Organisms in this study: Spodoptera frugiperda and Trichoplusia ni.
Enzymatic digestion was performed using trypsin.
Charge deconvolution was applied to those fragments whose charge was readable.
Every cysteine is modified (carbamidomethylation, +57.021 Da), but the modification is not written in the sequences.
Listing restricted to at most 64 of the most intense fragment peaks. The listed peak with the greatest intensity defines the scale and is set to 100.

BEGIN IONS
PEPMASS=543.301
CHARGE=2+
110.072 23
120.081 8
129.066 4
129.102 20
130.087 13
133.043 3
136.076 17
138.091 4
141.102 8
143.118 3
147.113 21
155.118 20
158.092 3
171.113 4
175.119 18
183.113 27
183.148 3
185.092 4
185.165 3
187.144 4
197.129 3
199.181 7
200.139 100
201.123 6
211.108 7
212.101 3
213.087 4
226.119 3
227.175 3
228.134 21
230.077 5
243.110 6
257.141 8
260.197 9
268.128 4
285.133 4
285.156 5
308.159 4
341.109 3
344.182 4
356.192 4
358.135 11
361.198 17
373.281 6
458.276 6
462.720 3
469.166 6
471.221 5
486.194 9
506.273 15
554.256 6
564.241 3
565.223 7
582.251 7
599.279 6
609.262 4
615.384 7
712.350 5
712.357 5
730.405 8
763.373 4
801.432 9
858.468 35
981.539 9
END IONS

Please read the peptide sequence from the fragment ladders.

The 2+ precursor at m/z 543.301 corresponds to a neutral mass of 1084.587 Da.

The y series goes from the C-terminus, and its starting value is water plus a proton (19.018):
y1 147.113: +128.095 = K
y2 260.197: +113.084 = L/I
y3 373.281: +113.084 = L/I
y5 615.384: +242.103 = maybe N + Q; order not shown
y6 730.405: +115.021 = D
y? 858.468: +128.063 = maybe Q, or A + G; order not shown
Intact peptide (MH+) less the final y ion: 227.13 = maybe A + R, or L/I + N, or Q + V; order not shown

b series from the N-terminal end, starting value H+ (1.007):
b2 228.134: +227.127 = maybe A + R, or L/I + N, or Q + V; order not shown
b3 285.156: +57.022 = G
b4 356.192: +71.036 = A
b5 471.221: +115.029 = D

What the steps support is [227.127 Da]GAD[242.103 Da]LLK; they leave the rest open. Mass does not tell L from I, so L stands for either.

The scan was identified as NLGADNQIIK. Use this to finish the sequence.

NL weighs 227.127, for the gap of 227.127.
NQ weighs 242.102, for the gap of 242.103.
Whole peptide: calculated 1084.588 Da, measured 1084.587.

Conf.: 99%
Peak labels:
y1 147.113
y2 260.197
y3 373.281
y5 615.384
y6 730.405
y8 858.468
b2 228.134
b3 285.156
b4 356.192
b5 471.221
y1-H2O 129.102
y1-NH3 130.087
b2-NH3 211.108
b3-NH3 268.128
a2 200.139
internal GA 129.066
internal LG-CO 143.118
internal LG 171.113
internal II-CO 199.181
internal II 227.175
internal DN 230.077
internal NQ 243.110
internal DNQ 358.135